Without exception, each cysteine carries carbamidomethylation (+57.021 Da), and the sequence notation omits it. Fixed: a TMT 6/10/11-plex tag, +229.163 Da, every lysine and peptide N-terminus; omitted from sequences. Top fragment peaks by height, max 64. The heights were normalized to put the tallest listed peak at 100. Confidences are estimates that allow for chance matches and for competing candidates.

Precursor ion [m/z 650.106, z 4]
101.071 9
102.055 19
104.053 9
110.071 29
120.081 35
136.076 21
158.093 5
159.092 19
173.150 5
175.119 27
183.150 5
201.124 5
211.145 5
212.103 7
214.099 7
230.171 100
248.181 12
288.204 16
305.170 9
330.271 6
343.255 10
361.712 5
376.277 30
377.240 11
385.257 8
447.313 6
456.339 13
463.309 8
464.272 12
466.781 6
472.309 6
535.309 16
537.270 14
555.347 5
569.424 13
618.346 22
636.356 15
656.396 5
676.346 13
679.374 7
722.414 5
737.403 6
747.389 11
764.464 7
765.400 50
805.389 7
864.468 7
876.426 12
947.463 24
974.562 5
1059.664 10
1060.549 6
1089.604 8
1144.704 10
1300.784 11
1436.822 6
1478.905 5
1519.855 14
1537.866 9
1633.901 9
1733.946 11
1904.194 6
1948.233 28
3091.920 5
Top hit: FSATEVTNKTLAAEMQELR
ID confidence: confident
Mods: only the fixed ones
Calculated monoisotopic mass: 2596.3936 Da
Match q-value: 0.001
Protein's organism: Homo sapiens
Observed mass: 2596.395 Da
Residues whose order the peaks leave open: T7-K9, M15-E17
Fragment assignments: 101.07 is imm Q; 102.06 is imm E; 104.05 is imm M; 120.08 is imm F; 158.09 is y1-NH3; 175.12 is y1; 201.12 is internal VT; 230.17 is whole tag; 288.20 is y2; 377.24 is b1; 464.27 is b2; 472.31 is internal NK; 535.31 is b3; 618.35 is b4-H2O; 636.36 is b4; 676.35 is y5; 737.40 is a5; 747.39 is b5-H2O; 765.40 is b5; 805.39 is y6; 864.47 is b6; 876.43 is y7; 947.46 is y8; 1060.55 is y9; 1436.82 is b9; 1519.86 is b10-H2O; 1537.87 is b10; 1733.95 is y13

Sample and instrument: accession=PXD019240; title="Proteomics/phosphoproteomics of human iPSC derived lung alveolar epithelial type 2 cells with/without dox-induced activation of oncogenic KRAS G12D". Sample origin: Homo sapiens. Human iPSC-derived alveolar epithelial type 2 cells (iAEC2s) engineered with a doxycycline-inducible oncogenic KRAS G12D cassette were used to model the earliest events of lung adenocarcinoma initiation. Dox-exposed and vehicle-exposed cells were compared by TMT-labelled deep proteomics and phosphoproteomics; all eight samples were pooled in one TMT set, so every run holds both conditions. enzyme=trypsin. Which instrument? Q Exactive HF-X. Charge deconvolution was applied to those fragments whose charge was readable.